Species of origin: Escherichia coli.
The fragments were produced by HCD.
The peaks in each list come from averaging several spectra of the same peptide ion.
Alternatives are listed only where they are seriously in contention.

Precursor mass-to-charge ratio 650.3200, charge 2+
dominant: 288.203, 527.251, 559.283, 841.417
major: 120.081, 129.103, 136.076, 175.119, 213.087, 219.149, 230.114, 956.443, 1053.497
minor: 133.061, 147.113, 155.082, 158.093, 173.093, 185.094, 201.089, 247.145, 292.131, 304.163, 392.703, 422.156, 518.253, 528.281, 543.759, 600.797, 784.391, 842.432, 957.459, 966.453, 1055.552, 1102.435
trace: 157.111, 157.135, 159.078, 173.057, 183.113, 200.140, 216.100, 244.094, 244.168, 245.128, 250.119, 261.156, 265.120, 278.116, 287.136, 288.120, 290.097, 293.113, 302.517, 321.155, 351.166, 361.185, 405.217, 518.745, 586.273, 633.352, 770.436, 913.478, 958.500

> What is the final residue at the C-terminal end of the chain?
R, arginine.

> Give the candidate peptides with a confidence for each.
1. VFPDGPQPTGER: 0.99

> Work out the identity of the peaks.
120.081 (Imm-F) | 155.082 (internal-GP) | 157.111 (y1-H2O) | 158.093 (y1-NH3) | 159.078 (internal-TG) | 173.057 (internal-DG) | 175.119 (y1) | 185.094 (internal-PD-CO) | 213.087 (internal-PD) | 219.149 (a2) | 245.128 (internal-FP) | 247.145 (b2) | 287.136 (y2-NH3) | 288.120 (internal-TGE) | 304.163 (y2) | 361.185 (y3) | 392.703 (y7++) | 518.253 (y10-H2O++) | 518.745 (y10-NH3++) | 527.251 (y10++) | 559.283 (y5) | 784.391 (y7) | 841.417 (y8) | 842.432 (y8 13C) | 956.443 (y9) | 957.459 (y9 13C) | 1053.497 (y10)

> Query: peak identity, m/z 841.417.
m/z 841.417 is assigned as y8, that is, the last 8 residues (GPQPTGER), charge 1+.

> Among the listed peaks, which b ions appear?
b2.